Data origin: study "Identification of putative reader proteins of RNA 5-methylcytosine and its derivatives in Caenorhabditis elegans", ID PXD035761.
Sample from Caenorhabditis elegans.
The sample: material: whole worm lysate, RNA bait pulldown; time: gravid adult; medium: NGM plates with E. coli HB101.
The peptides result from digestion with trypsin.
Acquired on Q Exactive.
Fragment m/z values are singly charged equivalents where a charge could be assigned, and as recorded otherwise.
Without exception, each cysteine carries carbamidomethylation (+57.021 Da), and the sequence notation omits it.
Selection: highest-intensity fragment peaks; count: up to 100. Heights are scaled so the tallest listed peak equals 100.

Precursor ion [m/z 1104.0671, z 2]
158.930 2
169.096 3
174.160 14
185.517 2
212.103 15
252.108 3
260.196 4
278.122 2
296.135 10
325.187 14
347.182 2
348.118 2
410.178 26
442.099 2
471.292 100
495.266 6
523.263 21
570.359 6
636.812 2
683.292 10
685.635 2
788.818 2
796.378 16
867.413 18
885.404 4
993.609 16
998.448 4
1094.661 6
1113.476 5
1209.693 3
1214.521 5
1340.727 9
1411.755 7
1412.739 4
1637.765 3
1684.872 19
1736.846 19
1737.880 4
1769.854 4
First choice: ASHNICLAMDTPGGLVVPNIK
Estimated confidence: 0.99
Modified residues: only the fixed ones | Monoisotopic mass: 2206.1238 Da | Mass error: -1.9 ppm | Explained intensity: 88% | Backbone bonds with an ion: 12 of 20 | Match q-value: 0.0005 | Protein match: Lipoamide acyltransferase component of branched-chain alpha-keto acid dehydrogenase complex, mitochondrial (dbt-1, Q23571) | Location: 306-326 | Order not fixed by the main ion series: A1-H3, P12-V16, P18-N19, I20-K21
Explained peaks:
y4: 471.29
b4: 410.18
b5: 523.26
y16: 1684.87
b17: 1736.85
b8: 867.41
y10: 993.61
b7: 796.38
int. PN: 212.10
int. PNI: 325.19
b3: 296.14
b6: 683.29
y13: 1340.73
y14: 1411.76
y11: 1094.66
y5: 570.36
a5: 495.27
b10: 1113.48
b11: 1214.52
b9: 998.45
y2: 260.20
int. HN: 252.11
b16: 1637.77
y12: 1209.69
b3-H2O: 278.12